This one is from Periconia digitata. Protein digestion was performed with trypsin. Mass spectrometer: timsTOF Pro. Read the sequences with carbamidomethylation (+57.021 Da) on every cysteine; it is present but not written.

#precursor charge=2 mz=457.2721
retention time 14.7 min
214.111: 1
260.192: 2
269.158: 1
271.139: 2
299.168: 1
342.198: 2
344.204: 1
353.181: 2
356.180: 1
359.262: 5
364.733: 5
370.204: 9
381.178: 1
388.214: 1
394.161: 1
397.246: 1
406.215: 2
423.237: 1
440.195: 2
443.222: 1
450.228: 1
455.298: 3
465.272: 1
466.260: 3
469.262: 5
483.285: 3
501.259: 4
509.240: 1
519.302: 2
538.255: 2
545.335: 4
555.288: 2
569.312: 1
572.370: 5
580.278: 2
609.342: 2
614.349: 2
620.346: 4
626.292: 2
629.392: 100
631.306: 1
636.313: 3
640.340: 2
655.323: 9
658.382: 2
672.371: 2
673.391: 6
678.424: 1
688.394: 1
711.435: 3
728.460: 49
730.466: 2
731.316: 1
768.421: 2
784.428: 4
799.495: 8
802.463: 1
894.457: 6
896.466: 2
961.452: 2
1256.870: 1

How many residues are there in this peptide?
A total of 10 residues.

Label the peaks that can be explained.
y2 +IK (260.192); y3 +V (359.262); y5 +NV (572.370); y6 +G (629.392); y7 +V (728.460); y7++ (364.733); y8 +A (799.495); b7 (555.288); y7-NH3 (711.435); b7-NH3 (538.255); VGN internal (271.139); VGNV internal (370.204)

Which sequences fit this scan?
GGAVGNVVIK
Conf.: 99%

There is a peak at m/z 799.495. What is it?
m/z 799.495 is y8: the last 8 residues (AVGNVVIK), charge 1+.

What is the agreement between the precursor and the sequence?
m/z calculated: 457.2769. Resulting error: -10.5 ppm.